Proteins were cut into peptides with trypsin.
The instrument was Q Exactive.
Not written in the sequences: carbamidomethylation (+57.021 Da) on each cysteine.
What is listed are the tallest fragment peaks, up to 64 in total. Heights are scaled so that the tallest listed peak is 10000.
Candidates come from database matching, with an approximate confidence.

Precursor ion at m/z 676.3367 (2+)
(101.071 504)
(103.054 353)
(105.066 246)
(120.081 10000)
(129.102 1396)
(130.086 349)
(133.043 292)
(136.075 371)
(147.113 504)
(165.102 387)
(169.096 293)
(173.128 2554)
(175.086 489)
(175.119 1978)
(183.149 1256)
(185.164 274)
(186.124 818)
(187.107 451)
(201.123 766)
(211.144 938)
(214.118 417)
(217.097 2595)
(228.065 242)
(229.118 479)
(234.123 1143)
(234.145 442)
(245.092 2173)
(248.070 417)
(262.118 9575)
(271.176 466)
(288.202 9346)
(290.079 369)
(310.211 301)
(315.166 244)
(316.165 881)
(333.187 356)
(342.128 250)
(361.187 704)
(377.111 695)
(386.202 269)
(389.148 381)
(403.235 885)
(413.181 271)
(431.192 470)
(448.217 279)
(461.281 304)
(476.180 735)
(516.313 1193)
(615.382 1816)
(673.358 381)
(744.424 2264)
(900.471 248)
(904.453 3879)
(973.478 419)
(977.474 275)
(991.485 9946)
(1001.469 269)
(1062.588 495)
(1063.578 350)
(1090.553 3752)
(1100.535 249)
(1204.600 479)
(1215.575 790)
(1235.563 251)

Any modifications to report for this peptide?
No, nothing to report.

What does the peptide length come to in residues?
Number of residues: 11.

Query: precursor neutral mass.
1350.659 Da, found by subtracting 1.00728 from the m/z and multiplying the difference by 2.

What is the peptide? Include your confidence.
FNVSCEVIDLR
Posterior probability: 99%
Other candidates: none

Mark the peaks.
immonium F = 120.081, immonium C(cam) = 133.043, VS-H2O internal = 169.096, y(1)+ = 175.119, NV-CO internal = 186.124, VS internal = 187.107, EV-CO internal = 201.123, NV internal = 214.118, EV internal = 229.118, a(2)+ = 234.123, b(2)-NH3+ = 245.092, SC internal = 248.070, b(2)+ = 262.118, y(2)-NH3+ = 271.176, y(2)+ = 288.202, CE internal = 290.079, b(3)+ = 361.187, SCE internal = 377.111, y(3)-NH3+ = 386.202, CEV internal = 389.148, b(4)-NH3+ = 431.192, b(4)+ = 448.217, VSCE internal = 476.180, y(4)+ = 516.313, y(5)+ = 615.382, y(6)+ = 744.424, y(7)+ = 904.453, y(8)-H2O+ = 973.478, y(8)+ = 991.485, y(9)+ = 1090.553, y(10)+ = 1204.600

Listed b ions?
b2, b3 and b4.

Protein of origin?
3-methyl-2-oxobutanoate dehydrogenase (2-methylpropanoyl-transferring) (MEDL_32571, A0A8S3SDW7), residues 250 to 260.

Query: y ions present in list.
y1, y2, y4, y5, y6, y7, y8, y9 and y10.

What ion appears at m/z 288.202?
The ion at m/z 288.202 is y(2)+, corresponding to the last 2 residues (LR), charge 1+.